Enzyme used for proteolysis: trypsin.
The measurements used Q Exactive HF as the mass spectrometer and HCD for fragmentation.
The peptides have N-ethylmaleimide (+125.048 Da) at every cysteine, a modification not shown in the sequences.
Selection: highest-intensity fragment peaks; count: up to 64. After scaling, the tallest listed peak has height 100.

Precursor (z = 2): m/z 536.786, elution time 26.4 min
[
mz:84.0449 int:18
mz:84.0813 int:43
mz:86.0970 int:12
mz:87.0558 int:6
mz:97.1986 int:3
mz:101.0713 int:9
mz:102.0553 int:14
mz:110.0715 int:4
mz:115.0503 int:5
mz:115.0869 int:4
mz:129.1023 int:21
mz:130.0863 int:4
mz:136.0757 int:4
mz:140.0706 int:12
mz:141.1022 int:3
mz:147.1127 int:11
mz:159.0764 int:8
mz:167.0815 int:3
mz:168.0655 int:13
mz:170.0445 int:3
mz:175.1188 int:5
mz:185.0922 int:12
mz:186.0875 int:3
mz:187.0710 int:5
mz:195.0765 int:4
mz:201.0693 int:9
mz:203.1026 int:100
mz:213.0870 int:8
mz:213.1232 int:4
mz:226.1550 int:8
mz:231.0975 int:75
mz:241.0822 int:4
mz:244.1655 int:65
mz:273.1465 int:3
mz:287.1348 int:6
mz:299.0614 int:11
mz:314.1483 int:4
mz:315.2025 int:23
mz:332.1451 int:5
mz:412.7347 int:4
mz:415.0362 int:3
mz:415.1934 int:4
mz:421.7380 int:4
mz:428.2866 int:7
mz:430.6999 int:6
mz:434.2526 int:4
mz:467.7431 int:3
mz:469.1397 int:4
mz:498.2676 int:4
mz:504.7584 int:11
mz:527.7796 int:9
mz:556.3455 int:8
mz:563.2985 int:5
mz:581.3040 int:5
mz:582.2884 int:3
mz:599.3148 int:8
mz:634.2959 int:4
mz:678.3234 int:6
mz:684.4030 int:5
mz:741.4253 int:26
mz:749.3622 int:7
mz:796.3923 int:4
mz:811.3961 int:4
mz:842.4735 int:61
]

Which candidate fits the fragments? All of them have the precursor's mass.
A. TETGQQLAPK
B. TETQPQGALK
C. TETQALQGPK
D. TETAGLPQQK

Answer: A
For the b and y ions, the match counts are 11 for A, 6 for B, 7 for C and 6 for D.

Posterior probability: 99%
Labelled peaks:
m/z 84.0449: imm E-H2O
m/z 84.0813: imm K-NH3
m/z 86.0970: imm L/I
m/z 101.0713: imm Q
m/z 102.0553: imm E
m/z 129.1023: y1-H2O
m/z 130.0863: y1-NH3
m/z 147.1127: y1
m/z 159.0764: int. TG
m/z 186.0875: int. GQ
m/z 203.1026: a2
m/z 213.0870: b2-H2O
m/z 226.1550: y2-H2O
m/z 231.0975: b2
m/z 244.1655: y2
m/z 287.1348: int. TGQ
m/z 314.1483: int. GQQ
m/z 315.2025: y3
m/z 332.1451: b3
m/z 412.7347: y8-H2O(2+)
m/z 415.1934: int. TGQQ
m/z 421.7380: y8(2+)
m/z 428.2866: y4
m/z 527.7796: parent-H2O(2+)
m/z 556.3455: y5
m/z 684.4030: y6
m/z 741.4253: y7
m/z 811.3961: b8-H2O
m/z 842.4735: y8